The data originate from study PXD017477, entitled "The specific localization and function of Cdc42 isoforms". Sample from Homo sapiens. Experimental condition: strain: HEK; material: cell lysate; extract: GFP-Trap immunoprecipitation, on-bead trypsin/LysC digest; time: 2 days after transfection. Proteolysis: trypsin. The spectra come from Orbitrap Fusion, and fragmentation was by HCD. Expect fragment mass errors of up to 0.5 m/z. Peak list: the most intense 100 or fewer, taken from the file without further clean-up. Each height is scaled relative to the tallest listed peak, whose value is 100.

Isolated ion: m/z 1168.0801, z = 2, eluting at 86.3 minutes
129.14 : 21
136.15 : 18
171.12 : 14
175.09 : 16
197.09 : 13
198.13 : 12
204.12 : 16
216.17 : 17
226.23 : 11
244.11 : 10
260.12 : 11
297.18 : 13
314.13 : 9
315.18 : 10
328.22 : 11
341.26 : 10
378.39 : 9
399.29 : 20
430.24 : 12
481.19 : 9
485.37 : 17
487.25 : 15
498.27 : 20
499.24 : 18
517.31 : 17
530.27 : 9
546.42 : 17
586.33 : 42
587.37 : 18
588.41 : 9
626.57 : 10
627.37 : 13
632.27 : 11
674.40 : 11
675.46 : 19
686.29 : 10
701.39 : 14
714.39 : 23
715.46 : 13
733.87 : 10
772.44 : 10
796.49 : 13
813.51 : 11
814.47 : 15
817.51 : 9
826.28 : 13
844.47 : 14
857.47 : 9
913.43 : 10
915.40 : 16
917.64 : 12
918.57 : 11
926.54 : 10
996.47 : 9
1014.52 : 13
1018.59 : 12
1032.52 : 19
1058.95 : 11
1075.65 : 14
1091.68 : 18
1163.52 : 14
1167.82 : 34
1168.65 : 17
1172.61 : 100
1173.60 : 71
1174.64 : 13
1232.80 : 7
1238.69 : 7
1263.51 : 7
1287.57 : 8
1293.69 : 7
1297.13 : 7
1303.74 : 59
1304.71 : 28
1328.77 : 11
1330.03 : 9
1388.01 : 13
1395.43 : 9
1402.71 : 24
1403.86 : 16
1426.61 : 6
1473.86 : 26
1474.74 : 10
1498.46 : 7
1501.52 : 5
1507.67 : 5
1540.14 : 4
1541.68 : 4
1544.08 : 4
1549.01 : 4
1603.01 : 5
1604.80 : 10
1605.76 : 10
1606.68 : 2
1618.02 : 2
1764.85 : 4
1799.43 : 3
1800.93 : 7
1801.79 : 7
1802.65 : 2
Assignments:
260.12 → y2
487.25 → y4
701.39 → y6
917.64 → y8
1018.59 → y9
1075.65 → y10
1172.61 → y11
1303.74 → y12
1402.71 → y13
1473.86 → y14
1604.80 → y15
1800.93 → y17
632.27 → b7
1032.52 → b11
1163.52 → b12
129.14 → y1-H2O
341.26 → y3-H2O
171.12 → b2-H2O
430.24 → b5-H2O
517.31 → b6-H2O
844.47 → b9-H2O
915.40 → b10-H2O
1014.52 → b11-H2O
1173.60 → y11 iso1
1304.71 → y12 iso1
1403.86 → y13 iso1
1474.74 → y14 iso1
1605.76 → y15 iso1
1801.79 → y17 iso1
Suggested sequence: STSDGSPVMAVMPGTTDTIQVLK (very strong)
Theoretical neutral mass: 2334.1447 Da; Matched intensity: 43%; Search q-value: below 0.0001; From protein: Endoribonuclease Dicer (DICER1, Q9UPY3); Precursor neutral mass: 2334.146 Da; Stretches of unproven order: S1-S6, T16-D17, T18-I19, Q20-V21, L22-K23